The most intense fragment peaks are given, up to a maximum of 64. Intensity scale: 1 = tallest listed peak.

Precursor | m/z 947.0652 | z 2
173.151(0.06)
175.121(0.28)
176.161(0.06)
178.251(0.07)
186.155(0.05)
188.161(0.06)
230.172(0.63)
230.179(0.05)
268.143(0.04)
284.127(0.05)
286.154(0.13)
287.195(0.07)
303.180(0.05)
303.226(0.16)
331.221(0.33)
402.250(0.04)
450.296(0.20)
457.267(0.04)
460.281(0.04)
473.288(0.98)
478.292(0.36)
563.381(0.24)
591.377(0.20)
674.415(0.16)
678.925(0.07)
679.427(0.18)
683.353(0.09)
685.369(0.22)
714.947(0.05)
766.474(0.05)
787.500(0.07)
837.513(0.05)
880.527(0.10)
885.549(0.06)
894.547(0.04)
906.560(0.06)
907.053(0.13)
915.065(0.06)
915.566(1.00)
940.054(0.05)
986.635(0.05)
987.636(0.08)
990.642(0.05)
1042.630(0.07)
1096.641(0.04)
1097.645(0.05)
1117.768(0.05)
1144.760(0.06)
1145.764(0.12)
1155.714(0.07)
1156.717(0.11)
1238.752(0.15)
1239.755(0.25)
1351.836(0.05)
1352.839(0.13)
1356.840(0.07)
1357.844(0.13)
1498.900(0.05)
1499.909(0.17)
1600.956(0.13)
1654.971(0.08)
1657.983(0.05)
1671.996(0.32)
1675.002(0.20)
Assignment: (tmt)-TFIM(ox)LK(tmt)PDAVQR (prob. 99%)
PTMs: a TMT 6/10/11-plex tag on the N-terminus, oxidation on M4 and a TMT 6/10/11-plex tag on K6
Elemental formula: C80[13C]8H147N19[15N]2O22S
Error: +10.5 ppm
Explained intensity: 51%
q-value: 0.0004
Protein's organism: Desulfitobacterium hafniense
Stretches of unproven order: P7-D8
Annotated peaks:
* 473.29 = y(4)+
* 230.17 = intact tag
* 478.29 = b(2)+
* 331.22 = b(1)+
* 175.12 = y(1)+
* 563.38 = a(3)+
* 685.37 = y(6)+
* 450.30 = a(2)+
* 591.38 = b(3)+
* 303.23 = a(1)+
* 674.42 = b(4)-CH4SO+
* 1238.75 = y(9)-CH4SO+
* 286.15 = y(2)-NH3+
* 1155.71 = y(8)+
* 787.50 = b(5)-CH4SO+
* 1356.84 = b(8)-CH4SO+
* 1042.63 = y(7)+
* 1144.76 = b(6)-CH4SO+
* 915.07 = precursor-CH4SO++
* 1351.84 = y(10)-CH4SO+
* 1498.90 = y(11)-CH4SO+
* 303.18 = y(2)+
* 284.13 = int PDA
* 402.25 = y(3)+
* 460.28 = b(2)-H2O+

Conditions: Derived from Desulfitobacterium hafniense DCB-2. Recorded for this sample: strain: DCB-2; material: cells; extract: OFF-Gel peptide fraction; fraction: 12. Digested with trypsin. Instrument: Orbitrap Fusion Lumos (fragmentation by HCD).